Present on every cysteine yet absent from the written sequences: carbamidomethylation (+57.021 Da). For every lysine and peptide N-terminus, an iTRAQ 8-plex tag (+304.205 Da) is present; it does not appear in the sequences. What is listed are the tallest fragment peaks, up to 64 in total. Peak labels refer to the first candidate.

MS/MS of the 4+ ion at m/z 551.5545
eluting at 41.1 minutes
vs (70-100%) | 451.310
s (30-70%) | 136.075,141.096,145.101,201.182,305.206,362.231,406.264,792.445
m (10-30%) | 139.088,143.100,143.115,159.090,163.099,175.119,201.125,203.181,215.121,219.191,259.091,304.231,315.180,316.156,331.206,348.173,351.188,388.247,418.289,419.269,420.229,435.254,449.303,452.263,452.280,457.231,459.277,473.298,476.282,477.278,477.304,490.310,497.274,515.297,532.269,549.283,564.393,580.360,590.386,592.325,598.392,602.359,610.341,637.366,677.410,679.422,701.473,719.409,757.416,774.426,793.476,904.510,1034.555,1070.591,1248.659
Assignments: y1 451.310 | y2 564.393 | y3 679.422 | y6 1070.591 | b1 406.264 | b2 477.304 | b3 590.386 | b4 677.410 | b5 792.445 | b7 1034.555 | b9 1248.659 | y3-H2O^2+ 331.206 | y4-NH3^2+ 388.247 | b2-H2O 459.277 | b5-H2O 774.426 | a2 449.303 | internal DIEV 457.231 | immonium Y 136.075 | cleaved tag 305.206
Call: TAISDIEVDYIDIK
Confidence: 99%
Could also be: none in contention
Elemental formula: C85[13C]14H163N21[15N]2O32; Theoretical neutral mass: 2202.2245 Da; Precursor mass error: -16.1 ppm; Share of listed intensity explained: 37%; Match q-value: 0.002; Source protein: Valine--tRNA ligase, mitochondrial (Ahy_B10g106075, A0A444X9R0); Protein positions: 269-282

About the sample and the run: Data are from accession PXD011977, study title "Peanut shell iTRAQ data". Sample organism: Arachis hypogaea. Experimental condition: run type: fraction series; material: shell; extract: high-pH reversed-phase peptide fraction; itraq channels: mixed treatment conditions. The peptides come from proteins digested with trypsin. The instrument was TripleTOF 5600.